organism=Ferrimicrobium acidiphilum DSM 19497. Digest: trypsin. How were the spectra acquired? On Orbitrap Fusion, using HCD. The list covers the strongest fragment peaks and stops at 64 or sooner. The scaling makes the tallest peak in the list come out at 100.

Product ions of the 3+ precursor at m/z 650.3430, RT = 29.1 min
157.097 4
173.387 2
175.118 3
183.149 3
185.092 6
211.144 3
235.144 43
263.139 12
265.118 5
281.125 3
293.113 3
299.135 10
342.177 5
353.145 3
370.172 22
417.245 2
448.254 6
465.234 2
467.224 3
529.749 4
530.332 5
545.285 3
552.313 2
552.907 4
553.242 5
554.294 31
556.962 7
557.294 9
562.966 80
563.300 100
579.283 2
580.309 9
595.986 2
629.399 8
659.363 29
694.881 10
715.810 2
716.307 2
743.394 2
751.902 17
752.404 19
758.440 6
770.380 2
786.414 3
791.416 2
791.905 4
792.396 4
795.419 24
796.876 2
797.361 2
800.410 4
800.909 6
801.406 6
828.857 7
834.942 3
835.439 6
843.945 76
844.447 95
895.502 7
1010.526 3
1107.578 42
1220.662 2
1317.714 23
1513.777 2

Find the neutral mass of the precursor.
By the relation M = (m/z − 1.00728) × 3, M is 1948.007 Da.

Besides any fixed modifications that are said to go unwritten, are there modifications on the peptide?
No modification to report.

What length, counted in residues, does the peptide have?
The peptide has 17 residues.

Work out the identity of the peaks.
175.118,y1 +R
417.245,y3 +IE
530.332,y4 +I
629.399,y5 +V
758.440,y6 +E
895.502,y7 +H
448.254,y7²⁺
1010.526,y8 +D
1107.578,y9 +P
554.294,y9²⁺
1220.662,y10 +I
1317.714,y11 +P
659.363,y11²⁺
694.881,y12²⁺ +A
751.902,y13²⁺ +N
795.419,y14²⁺ +S
843.945,y15²⁺ +P
562.966,y15³⁺
595.986,y16³⁺ +V
263.139,b2 +YV
545.285,y9-H2O²⁺
743.394,y13-NH3²⁺
786.414,y14-H2O²⁺
834.942,y15-H2O²⁺
835.439,y15-NH3²⁺
235.144,a2
157.097,PS-CO internal
183.149,PI-CO internal
185.092,PS internal
211.144,PI internal
281.125,PSN-H2O internal
299.135,PSN internal
370.172,PSNA internal
467.224,PSNAP internal
580.309,PSNAPI internal
563.300,y15³⁺ 13C
752.404,y13²⁺ 13C
844.447,y15²⁺ 13C

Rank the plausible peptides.
YVPSNAPIPDHEVIIER
Certainty: 99%